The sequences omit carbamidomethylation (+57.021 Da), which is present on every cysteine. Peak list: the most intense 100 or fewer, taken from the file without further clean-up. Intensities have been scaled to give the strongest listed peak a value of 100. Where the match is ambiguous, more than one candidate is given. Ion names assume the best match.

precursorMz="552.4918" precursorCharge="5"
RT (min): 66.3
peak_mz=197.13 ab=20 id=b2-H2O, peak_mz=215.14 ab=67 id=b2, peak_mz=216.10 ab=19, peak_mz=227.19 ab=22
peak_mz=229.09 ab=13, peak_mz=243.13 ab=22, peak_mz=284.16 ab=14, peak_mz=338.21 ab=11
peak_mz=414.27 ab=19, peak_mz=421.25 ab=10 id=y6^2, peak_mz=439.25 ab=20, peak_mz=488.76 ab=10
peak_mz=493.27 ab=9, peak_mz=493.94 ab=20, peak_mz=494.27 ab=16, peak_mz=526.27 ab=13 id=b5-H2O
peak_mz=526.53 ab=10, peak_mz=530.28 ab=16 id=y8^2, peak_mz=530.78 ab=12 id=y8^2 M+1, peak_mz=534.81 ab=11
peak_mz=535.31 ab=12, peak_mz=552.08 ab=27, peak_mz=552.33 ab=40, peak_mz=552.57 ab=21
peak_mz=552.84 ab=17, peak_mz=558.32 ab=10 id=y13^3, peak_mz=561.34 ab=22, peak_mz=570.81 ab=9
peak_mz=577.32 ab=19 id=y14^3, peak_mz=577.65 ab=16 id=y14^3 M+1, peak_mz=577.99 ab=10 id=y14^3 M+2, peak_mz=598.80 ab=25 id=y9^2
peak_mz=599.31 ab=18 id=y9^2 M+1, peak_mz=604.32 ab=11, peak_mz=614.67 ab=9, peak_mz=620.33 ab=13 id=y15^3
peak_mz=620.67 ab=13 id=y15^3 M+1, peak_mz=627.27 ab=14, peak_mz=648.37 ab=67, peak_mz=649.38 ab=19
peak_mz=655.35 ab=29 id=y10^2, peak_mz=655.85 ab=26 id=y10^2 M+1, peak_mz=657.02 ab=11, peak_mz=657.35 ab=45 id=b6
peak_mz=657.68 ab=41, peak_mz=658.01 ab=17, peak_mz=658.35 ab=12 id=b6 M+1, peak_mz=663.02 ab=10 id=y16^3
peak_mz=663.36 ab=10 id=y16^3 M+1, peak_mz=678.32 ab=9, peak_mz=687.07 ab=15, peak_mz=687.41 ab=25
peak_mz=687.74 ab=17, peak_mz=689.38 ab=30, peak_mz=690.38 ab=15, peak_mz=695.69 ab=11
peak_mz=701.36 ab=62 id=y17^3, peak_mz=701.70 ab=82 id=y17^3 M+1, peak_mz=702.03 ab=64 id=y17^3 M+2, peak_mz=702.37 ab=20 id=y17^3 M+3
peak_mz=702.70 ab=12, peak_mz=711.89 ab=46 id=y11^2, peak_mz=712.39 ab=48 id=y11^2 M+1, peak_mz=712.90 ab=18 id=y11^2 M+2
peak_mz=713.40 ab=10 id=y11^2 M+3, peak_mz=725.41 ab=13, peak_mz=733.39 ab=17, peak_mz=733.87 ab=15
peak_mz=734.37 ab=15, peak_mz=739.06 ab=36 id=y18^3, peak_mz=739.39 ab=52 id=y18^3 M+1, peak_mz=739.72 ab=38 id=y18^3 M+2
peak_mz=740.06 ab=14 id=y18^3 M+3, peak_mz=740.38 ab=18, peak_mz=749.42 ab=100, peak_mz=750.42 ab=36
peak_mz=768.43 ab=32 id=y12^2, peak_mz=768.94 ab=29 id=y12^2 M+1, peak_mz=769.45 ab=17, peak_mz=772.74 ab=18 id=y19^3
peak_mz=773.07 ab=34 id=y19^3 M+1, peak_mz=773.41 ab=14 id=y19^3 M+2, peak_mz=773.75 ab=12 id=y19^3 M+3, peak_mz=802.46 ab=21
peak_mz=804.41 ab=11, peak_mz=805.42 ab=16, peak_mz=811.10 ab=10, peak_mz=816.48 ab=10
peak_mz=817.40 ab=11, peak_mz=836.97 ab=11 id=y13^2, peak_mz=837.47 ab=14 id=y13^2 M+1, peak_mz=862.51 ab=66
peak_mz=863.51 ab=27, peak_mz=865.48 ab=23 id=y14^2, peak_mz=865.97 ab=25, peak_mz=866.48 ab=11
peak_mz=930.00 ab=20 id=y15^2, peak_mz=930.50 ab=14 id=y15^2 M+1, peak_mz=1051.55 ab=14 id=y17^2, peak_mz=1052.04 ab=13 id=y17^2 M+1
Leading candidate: LTNNTLDQEGHIILHSMHRYLPR - 99%
Chemical formula: C120H192N38O35S
Theoretical neutral mass: 2757.4133 Da
Mass error: +3.4 ppm
Intensity explained: 50%
Bond coverage: 14 of 22
Neutral mass: 2757.423 Da
Residues whose order the peaks leave open: L1-T2, S16-M17, H18-R23

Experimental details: The sample material stems from Homo sapiens. Conditions of this sample: strain: U2OS; treatment: hydroxyurea; time: 24 h; extract: His10-SUMO-2 conjugate purification (denaturing). Protease: trypsin. Precursors were fragmented using HCD.